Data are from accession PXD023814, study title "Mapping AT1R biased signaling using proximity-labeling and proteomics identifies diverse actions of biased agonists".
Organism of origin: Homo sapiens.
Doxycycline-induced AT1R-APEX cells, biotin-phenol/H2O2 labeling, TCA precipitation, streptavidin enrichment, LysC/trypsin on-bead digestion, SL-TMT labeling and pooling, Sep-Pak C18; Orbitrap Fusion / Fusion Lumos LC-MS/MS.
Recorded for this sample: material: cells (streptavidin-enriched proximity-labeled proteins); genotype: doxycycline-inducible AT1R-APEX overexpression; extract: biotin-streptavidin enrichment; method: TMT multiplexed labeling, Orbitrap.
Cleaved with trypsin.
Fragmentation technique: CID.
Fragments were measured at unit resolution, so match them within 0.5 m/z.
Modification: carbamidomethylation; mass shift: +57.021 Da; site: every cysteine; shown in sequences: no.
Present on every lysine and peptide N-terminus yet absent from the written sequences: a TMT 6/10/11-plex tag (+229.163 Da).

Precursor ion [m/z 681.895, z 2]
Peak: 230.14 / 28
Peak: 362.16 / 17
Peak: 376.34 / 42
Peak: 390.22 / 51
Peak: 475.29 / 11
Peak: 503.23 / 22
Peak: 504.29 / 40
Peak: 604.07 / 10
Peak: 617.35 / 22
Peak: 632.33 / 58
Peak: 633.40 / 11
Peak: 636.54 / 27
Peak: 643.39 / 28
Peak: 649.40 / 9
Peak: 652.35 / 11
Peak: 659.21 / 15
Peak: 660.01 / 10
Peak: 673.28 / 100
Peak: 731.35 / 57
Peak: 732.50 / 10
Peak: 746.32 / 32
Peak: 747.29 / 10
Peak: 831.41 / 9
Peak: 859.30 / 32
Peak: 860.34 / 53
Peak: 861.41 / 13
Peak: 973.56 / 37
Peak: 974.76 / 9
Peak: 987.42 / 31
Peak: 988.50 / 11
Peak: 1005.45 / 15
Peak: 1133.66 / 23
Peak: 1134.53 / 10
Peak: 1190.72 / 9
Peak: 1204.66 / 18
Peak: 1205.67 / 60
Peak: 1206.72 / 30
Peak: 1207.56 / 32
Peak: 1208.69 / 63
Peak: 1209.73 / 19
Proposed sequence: CIAGDLQK (firm)
Modified residues: only the fixed ones; Elemental formula: C53[13C]8H105N13[15N]2O17S; Calculated mass: 1361.7743 Da; Backbone bonds with an ion: 5 of 7; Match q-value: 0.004; Protein match: Pericentrin (PCNT, O95613); Residues: 2576-2583; Protein's organism: Homo sapiens; Measured neutral mass: 1361.775 Da
Fragment ions:
* 860.34 = y6
* 390.22 = b1
* 376.34 = y1
* 504.29 = y2
* 973.56 = y7
* 859.30 = b6
* 746.32 = b5
* 987.42 = b7
* 503.23 = b2
* 617.35 = y3
* 362.16 = a1
* 861.41 = y6 13C
* 475.29 = a2
* 988.50 = b7 13C
* 747.29 = b5 13C
* 831.41 = a6